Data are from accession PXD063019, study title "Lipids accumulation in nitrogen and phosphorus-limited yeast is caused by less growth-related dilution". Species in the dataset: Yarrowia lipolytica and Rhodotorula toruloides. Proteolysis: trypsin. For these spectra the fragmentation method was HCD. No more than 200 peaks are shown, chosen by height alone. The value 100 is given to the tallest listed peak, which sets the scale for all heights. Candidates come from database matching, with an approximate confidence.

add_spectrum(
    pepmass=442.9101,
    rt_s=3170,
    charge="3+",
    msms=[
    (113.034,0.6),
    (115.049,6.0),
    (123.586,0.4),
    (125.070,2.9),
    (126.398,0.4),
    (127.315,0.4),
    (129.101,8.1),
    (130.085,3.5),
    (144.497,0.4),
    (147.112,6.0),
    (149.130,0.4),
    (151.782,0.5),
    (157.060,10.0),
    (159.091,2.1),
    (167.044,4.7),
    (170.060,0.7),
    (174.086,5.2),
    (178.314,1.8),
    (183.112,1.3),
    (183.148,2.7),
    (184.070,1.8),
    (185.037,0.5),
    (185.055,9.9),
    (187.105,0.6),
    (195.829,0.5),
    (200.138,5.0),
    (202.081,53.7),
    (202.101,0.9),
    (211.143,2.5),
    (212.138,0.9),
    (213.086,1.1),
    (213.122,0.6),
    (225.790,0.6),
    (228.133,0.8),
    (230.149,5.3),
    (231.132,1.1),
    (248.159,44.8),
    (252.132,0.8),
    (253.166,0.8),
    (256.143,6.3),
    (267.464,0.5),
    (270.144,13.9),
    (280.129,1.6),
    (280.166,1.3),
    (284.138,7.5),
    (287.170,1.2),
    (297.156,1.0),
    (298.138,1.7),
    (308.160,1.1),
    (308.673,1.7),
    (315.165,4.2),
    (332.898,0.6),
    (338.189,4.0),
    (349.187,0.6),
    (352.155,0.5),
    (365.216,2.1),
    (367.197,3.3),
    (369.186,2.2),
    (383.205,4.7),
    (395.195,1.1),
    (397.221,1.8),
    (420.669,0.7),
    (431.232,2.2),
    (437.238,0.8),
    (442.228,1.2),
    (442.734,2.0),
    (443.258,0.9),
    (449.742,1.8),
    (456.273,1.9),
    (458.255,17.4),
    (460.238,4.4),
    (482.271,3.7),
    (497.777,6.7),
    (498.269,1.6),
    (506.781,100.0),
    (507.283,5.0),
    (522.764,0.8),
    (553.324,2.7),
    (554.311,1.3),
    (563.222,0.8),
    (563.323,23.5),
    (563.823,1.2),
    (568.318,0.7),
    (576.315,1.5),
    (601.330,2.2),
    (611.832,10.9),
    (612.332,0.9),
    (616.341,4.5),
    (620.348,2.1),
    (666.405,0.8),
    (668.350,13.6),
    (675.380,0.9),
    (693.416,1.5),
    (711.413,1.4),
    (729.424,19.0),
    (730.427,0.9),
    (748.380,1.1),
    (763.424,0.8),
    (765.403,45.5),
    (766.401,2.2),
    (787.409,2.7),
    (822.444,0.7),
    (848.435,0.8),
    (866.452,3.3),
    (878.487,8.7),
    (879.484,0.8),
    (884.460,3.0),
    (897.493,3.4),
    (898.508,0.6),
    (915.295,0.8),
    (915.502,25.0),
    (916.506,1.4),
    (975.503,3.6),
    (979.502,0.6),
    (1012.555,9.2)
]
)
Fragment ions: 147.11 y1, 248.16 y2, 460.24 y4, 616.34 y5, 308.67 y5²⁺, 729.42 y6, 365.22 y6²⁺, 915.50 y7, 458.26 y7²⁺, 1012.56 y8, 506.78 y8²⁺, 338.19 y8³⁺, 563.32 y9²⁺, 620.35 y10²⁺, 202.08 b2, 315.17 b3, 129.10 y1-H2O, 130.09 y1-NH3, 230.15 y2-H2O, 231.13 y2-NH3, 442.23 y4-H2O, 711.41 y6-H2O, 897.49 y7-H2O, 449.74 y7-NH3²⁺, 497.78 y8-H2O²⁺, 498.27 y8-NH3²⁺, 611.83 y10-NH3²⁺, 184.07 b2-H2O, 185.06 b2-NH3, 297.16 b3-H2O, 298.14 b3-NH3, 395.20 b4-NH3, 174.09 a2, 287.17 a3, 437.24 precursor-NH3³⁺, 183.15 int LP-CO, 200.14 int NL-CO, 211.14 int LP, 213.09 int PD, 228.13 int NL, 256.14 int PW-CO, 284.14 int PW, 369.19 int RPD, 397.22 int LPW, 456.27 int WLR, 482.27 int LRPD, 553.32 int PWLR, 765.40 int PWLRPD, 159.09 imm. W, 507.28 y8²⁺ M+1, 563.82 y9²⁺ M+1, 612.33 y10-NH3²⁺ M+1, 730.43 y6 M+1, 766.40 int PWLRPD M+1, 916.51 y7 M+1
Suggested sequence: SNLPWLRPDTK (very high, 99%)
Modified residues: none; Calculated mass: 1325.7092 Da; Mass error: -0.5 ppm; Intensity explained: 80%; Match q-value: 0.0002; Measured neutral mass: 1325.708 Da